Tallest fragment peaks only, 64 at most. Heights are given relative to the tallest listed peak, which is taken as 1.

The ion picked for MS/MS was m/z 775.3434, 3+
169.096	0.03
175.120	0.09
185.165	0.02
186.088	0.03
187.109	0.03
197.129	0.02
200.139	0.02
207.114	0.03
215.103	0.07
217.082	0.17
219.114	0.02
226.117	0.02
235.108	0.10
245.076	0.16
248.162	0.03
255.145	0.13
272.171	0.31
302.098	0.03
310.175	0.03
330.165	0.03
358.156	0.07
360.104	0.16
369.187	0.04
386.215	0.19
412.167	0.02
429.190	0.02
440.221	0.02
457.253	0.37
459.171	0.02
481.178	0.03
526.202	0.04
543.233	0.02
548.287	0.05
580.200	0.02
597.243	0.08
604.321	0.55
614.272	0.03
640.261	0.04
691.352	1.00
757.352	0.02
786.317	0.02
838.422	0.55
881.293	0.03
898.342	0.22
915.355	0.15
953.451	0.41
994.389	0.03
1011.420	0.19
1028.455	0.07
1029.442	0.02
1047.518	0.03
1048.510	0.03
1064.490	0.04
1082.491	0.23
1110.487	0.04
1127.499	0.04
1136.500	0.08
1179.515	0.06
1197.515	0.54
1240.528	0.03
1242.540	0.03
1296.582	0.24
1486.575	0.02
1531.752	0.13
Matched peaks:
m/z 175.120: y1
m/z 272.171: y2
m/z 386.215: y3
m/z 457.253: y4
m/z 604.321: y5
m/z 691.352: y6
m/z 838.422: y7
m/z 953.451: y8
m/z 1082.491: y9
m/z 1197.515: y10
m/z 1296.582: y11
m/z 186.088: b2
m/z 429.190: b4
m/z 543.233: b5
m/z 614.272: b6
m/z 786.317: b8
m/z 915.355: b9
m/z 1028.455: b10
m/z 1127.499: b11
m/z 1242.540: b12
m/z 255.145: y2-NH3
m/z 369.187: y3-NH3
m/z 440.221: y4-NH3
m/z 1064.490: y9-H2O
m/z 1179.515: y10-H2O
m/z 412.167: b4-NH3
m/z 526.202: b5-NH3
m/z 597.243: b6-NH3
m/z 898.342: b9-NH3
m/z 1011.420: b10-NH3
m/z 1110.487: b11-NH3
m/z 187.109: internal-VD-CO
m/z 207.114: internal-FS-CO
m/z 215.103: internal-VD
m/z 217.082: internal-DE-CO
m/z 219.114: internal-FA
m/z 235.108: internal-FS
m/z 245.076: internal-DE
m/z 302.098: internal-GDE
m/z 360.104: internal-DED
m/z 459.171: internal-VDED
Peptide: ANWGNAGDEIVDEDFSFANPR, confident
Elemental formula: C101H142N28O36 | Error: -2.5 ppm | Share of listed intensity explained: 89% | Bond coverage: 17 of 20 | Protein match: Hyaluronan/mRNA-binding protein domain-containing protein (BJF96_g7275, A0AA44WDG0) | Location: 70-90 | Neutral mass: 2323.008 Da | Order not fixed by the main ion series: A1-N2, W3-G4, G7-D8

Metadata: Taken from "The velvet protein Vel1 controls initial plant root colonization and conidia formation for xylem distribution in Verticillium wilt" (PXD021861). Sample organism: Verticillium dahliae JR2. Experimental condition: strain: JR2; material: mycelium; medium: potato dextrose medium; time: 72 h growth; extract: GFP-Trap affinity pull-down. Digest: trypsin. The mass spectrometer used for acquisition was Q Exactive HF. The software merged each recognised isotope cluster into one peak at charge 1.